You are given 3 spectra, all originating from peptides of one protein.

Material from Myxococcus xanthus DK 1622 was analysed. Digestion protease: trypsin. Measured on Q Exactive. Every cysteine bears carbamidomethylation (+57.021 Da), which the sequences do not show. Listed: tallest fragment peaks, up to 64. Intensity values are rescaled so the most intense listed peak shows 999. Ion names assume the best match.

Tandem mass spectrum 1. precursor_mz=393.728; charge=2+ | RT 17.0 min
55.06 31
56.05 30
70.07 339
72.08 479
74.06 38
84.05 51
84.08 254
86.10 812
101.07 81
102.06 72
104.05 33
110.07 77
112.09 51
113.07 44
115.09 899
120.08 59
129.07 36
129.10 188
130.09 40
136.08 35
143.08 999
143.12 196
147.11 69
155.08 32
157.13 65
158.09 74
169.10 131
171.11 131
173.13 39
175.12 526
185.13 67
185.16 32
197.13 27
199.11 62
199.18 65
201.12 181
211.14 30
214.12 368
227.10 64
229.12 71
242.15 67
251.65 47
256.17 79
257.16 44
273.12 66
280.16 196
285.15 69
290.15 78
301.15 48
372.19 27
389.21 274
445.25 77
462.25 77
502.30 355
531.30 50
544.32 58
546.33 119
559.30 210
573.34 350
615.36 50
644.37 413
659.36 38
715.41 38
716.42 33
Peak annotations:
72.08 imm. V
86.10 imm. L/I
112.09 imm. R-NH3
115.09 a2
143.08 b2
157.13 int AL-CO
158.09 y1-NH3
175.12 y1
185.13 int AL
214.12 b3
251.65 y4++
256.17 int AAL
257.16 a4
273.12 y2-NH3
285.15 b4
290.15 y2
372.19 y3-NH3
389.21 y3
502.30 y4
573.34 y5
644.37 y6
715.41 y7
Likeliest peptide: AAAALVDR
Match confidence: 0.99
Looks chimeric with: GLAVAAQR (2+), giving b2 171.11, b3 242.15, y4 445.25, y5 544.32, y6 615.36

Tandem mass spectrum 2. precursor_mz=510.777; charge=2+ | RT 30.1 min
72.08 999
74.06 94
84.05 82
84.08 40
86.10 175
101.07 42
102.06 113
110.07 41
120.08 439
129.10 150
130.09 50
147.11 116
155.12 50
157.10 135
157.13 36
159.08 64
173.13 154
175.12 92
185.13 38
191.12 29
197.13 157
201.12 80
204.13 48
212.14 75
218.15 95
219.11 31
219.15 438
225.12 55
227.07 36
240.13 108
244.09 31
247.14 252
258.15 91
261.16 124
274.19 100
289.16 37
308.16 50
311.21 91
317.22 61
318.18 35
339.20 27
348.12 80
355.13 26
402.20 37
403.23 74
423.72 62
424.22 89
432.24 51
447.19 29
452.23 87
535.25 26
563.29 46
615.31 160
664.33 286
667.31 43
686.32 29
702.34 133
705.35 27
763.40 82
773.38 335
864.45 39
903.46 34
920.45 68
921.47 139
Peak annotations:
72.08 imm. V
74.06 imm. T
84.08 imm. K-NH3
129.10 a2
130.09 y1-NH3
147.11 y1
157.10 b2
159.08 int GT
201.12 y2-NH3
218.15 y2
240.13 b3-H2O
258.15 b3
317.22 y3
339.20 b4-H2O
348.12 int TMD
423.72 y8-H2O++
424.22 y8-NH3++
432.24 y4
447.19 int VTMD
452.23 y9-H2O++
563.29 y5
664.33 y6
686.32 b7-H2O
763.40 y7
864.45 y8
903.46 y9-H2O
921.47 y9
Likeliest peptide: VGTVTMDVAK
Match confidence: 0.90
Looks chimeric with: VFASPDEVR (2+), giving y1 175.12, b2 247.14, y2 274.19, b3 318.18, y3 403.23, y5 615.31, y6 702.34, y7 773.38, y8 920.45

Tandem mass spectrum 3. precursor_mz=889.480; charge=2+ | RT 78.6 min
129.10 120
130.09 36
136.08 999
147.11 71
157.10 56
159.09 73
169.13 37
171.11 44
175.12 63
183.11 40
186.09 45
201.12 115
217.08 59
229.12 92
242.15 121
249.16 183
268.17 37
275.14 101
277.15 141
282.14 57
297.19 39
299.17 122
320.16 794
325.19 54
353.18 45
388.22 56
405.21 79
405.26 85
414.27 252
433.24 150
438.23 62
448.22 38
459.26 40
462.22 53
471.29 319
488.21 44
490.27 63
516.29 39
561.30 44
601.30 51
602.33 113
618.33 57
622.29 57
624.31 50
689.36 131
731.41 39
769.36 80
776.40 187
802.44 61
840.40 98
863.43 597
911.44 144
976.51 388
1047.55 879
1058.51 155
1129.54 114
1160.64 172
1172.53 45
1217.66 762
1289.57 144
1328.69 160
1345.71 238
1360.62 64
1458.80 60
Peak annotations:
129.10 a2
130.09 y1-NH3
136.08 imm. Y
147.11 y1
157.10 b2
171.11 int GI
183.11 int IS-H2O
186.09 int QG
201.12 int IS
242.15 int LQ
249.16 int YL-CO
268.17 int PGI
277.15 int YL
299.17 int LQG
320.16 b3
325.19 int GPGI
405.21 int YLQ
414.27 y4
433.24 b4
471.29 y5
561.30 b5
601.30 b6-NH3
602.33 y6
618.33 b6
689.36 y7
731.41 b7
776.40 y8
802.44 b8
863.43 y9
976.51 y10
1047.55 y11
1160.64 y12
1217.66 y13
1328.69 y14-NH3
1345.71 y14
1458.80 y15
Likeliest peptide: GVYLQGIAISSSMGPGIK
Match confidence: 0.99

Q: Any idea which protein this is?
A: Large ribosomal subunit protein uL1 (rplA, Q1D7U6).

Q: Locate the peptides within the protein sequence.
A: AAAALVDR (10-17), VGTVTMDVAK (145-154), GVYLQGIAISSSMGPGIK (209-226).

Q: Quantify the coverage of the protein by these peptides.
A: 36 of 237 residues covered (15%).